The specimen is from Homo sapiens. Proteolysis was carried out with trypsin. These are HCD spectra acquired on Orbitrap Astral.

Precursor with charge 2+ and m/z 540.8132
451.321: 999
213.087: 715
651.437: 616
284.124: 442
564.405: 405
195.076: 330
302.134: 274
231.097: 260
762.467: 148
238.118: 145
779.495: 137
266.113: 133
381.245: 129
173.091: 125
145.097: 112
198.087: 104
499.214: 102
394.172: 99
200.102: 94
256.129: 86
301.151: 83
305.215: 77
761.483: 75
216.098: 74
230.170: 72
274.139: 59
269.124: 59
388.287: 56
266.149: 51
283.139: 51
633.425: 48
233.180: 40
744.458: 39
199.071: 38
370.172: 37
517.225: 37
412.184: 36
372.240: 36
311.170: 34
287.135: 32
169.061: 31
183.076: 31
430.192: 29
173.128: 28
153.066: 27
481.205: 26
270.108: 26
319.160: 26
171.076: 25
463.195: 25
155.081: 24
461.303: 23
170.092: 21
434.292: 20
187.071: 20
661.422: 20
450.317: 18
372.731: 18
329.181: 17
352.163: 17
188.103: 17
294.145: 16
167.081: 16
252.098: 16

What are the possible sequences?
#1 (ac)-STAQSLK(tmtpro) (firm)

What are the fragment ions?
451.321 y_1 | 564.405 y_2 | 651.437 y_3 | 779.495 y_4 | 231.097 b_2 | 302.134 b_3 | 430.192 b_4 | 517.225 b_5 | 434.292 y_1-17 | 633.425 y_3-18 | 761.483 y_4-18 | 762.467 y_4-17 | 381.245 y_4-18^2+ | 213.087 b_2-18 | 284.124 b_3-18 | 412.184 b_4-18 | 499.214 b_5-18 | 274.139 a_3 | 145.097 int TA-28 | 155.081 int TA-18 | 173.091 int TA | 188.103 int QS-28 | 198.087 int QS-18 | 200.102 int AQ | 216.098 int QS | 269.124 int AQS-18 | 283.139 int TAQ-18 | 287.135 int AQS | 301.151 int TAQ | 311.170 int QSL-18 | 329.181 int QSL | 305.215 cleaved tag

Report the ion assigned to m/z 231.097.
m/z 231.097 is assigned as b_2, that is, the first 2 residues (ST), charge 1+.